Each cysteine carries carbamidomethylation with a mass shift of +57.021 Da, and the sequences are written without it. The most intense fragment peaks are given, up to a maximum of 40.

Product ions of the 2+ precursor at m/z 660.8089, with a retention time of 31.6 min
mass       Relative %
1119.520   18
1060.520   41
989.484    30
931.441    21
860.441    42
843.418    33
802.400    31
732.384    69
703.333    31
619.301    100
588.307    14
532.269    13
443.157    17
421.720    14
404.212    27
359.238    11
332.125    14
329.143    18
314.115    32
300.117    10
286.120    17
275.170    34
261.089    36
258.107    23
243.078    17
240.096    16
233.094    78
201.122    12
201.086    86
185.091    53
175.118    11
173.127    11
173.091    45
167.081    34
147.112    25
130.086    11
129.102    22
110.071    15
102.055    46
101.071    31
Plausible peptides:
1. EMAEQLSQEGAK - 0.99
Mods: none | Elemental formula: C53H89N15O22S | Theoretical neutral mass: 1319.6027 Da | Explained intensity: 77% | Bonds covered: 9 of 11 | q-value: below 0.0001 | Protein: AMP deaminase (AMPD3, A0A671TUS2) | Position in protein: 78-89
Labelled peaks: 147.11 y1+ +K, 275.17 y3+ +GA, 404.21 y4+ +E, 532.27 y5+ +Q, 619.30 y6+ +S, 732.38 y7+ +L, 860.44 y8+ +Q, 989.48 y9+ +E, 1060.52 y10+ +A, 261.09 b2+ +EM, 332.13 b3+ +A, 129.10 y1-H2O+, 130.09 y1-NH3+, 201.12 y2-NH3+, 843.42 y8-NH3+, 421.72 y8-H2O++, 243.08 b2-H2O+, 314.12 b3-H2O+, 443.16 b4-H2O+, 102.06 a1+, 233.09 a2+, 173.09 int AE-CO, 201.09 int AE, 240.10 int EQ-H2O, 258.11 int EQ, 329.14 int AEQ, 101.07 Imm-Q

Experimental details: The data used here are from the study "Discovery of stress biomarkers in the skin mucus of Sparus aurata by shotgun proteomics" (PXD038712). The sample under study is from Sparus aurata. The enzyme used for digestion was trypsin. The mass spectrometer was Q Exactive.